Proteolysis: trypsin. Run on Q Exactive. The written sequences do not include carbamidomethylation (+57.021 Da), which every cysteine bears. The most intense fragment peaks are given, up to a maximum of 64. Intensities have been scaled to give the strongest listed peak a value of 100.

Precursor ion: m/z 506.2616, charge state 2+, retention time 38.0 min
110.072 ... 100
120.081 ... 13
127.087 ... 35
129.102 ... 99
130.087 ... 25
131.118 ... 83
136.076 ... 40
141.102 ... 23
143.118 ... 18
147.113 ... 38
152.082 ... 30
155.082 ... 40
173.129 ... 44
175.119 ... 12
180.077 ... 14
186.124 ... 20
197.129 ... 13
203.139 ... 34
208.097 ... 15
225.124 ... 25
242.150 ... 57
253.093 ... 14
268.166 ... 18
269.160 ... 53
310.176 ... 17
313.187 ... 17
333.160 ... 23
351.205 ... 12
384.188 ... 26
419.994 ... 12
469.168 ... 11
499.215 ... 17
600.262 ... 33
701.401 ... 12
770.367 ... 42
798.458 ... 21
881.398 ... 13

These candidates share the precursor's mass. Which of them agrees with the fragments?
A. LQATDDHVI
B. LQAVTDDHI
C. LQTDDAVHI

B fits best.

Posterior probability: 0.99
Marked peaks:
* 269.16 = y2+
* 384.19 = y3+
* 499.22 = y4+
* 600.26 = y5+
* 770.37 = y7+
* 242.15 = b2+
* 313.19 = b3+
* 881.40 = y8-NH3+
* 225.12 = b2-NH3+
* 469.17 = internal TDDH
* 110.07 = immonium H